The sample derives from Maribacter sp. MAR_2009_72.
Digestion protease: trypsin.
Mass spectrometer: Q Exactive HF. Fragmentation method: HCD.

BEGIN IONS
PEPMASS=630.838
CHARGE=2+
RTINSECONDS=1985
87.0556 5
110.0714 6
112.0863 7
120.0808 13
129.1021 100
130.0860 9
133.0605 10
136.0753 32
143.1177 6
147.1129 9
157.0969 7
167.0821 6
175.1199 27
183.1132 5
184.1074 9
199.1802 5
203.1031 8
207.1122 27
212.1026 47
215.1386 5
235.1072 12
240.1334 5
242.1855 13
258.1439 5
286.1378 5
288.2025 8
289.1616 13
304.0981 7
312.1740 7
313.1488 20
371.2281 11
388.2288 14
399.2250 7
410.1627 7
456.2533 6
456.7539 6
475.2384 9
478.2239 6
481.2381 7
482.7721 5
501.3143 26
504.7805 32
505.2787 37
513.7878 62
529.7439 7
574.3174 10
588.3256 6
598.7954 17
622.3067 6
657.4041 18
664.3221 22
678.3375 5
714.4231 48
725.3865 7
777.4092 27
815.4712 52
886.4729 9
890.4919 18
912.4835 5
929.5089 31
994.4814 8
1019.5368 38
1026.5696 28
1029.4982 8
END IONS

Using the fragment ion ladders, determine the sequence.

Precursor neutral mass is 1259.661 Da (m/z 630.838, charge state 2+).

y ladder from the C-terminus, baseline water + proton = 19.018:
y1 175.1199: +156.1021 = R
y2 289.1616: +114.0417 = N
y3 388.2288: +99.0672 = V
y4 501.3143: +113.0855 = L/I
y ion 657.4041: +156.0898 = a gap, perhaps R, or G + V
y ion 714.4231: +57.0190 = G
y ion 815.4712: +101.0481 = T
y ion 929.5089: +114.0377 = N
y ion 1026.5696: +97.0607 = P
Remaining mass between the last y ion and MH+: 234.10 = a gap, perhaps A + Y, or F + S, or H + P

Sequence with mass gaps: (234.10 Da)PNTG(156.0898 Da)LVNR. L stands for leucine or isoleucine, which have the same mass.

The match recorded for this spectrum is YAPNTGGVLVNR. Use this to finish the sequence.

The gap of 234.10 is YA, calculated 234.100.
The gap of 156.0898 is GV, calculated 156.090.
The peptide's calculated mass is 1259.662 Da.

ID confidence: almost certain, 99%
Peak assignments: 175.12 y1, 289.16 y2, 388.23 y3, 501.31 y4, 657.40 y6, 714.42 y7, 815.47 y8, 929.51 y9, 1026.57 y10, 513.79 y10 2+, 235.11 b2, 912.48 y9-NH3, 456.25 y9-H2O 2+, 504.78 y10-H2O 2+, 505.28 y10-NH3 2+, 207.11 a2, 129.10 internal GV-CO, 157.10 internal GV, 184.11 internal PN-CO, 212.10 internal PN, 313.15 internal PNT, 87.06 imm N, 112.09 imm R-NH3, 136.08 imm Y, 456.75 y9-H2O 2+ 13C